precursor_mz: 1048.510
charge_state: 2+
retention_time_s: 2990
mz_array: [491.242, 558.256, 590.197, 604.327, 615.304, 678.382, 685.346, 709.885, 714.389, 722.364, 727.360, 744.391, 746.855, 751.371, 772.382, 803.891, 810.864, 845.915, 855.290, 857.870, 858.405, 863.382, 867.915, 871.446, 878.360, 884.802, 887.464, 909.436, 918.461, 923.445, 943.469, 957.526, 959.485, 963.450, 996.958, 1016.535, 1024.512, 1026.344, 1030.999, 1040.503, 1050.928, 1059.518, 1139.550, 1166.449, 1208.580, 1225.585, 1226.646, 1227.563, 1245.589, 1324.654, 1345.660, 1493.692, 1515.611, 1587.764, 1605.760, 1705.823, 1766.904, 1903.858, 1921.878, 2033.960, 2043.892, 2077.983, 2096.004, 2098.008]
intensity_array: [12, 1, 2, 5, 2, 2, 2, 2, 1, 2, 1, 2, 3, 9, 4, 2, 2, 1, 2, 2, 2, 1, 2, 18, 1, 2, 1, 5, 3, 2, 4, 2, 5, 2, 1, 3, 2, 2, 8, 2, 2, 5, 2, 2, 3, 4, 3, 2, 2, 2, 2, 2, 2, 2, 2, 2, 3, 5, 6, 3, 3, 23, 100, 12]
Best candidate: SAELNKEVSTNTAM[Oxidation]IQTSK[Formyl]
Match confidence: long shot
Next best: none
Peak identities:
mz,ion
491.24,y4+
604.33,y5+
727.36,y13++
744.39,a7+
746.86,b14++
751.37,y6+
772.38,b7+
858.41,b16-H2O++
871.45,b8+
909.44,b17-NH3++
923.45,y8+
1059.52,b10+
1225.59,y11+
1324.65,y12+
1345.66,b13+
1587.76,b15-H2O+
1605.76,b15+
2096.00,prec+

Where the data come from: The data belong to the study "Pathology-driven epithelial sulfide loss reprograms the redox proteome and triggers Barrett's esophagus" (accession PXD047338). Sample origin: Homo sapiens. The sample: material: esophageal biopsy. Digestion: trypsin. Recorded on timsTOF Pro 2.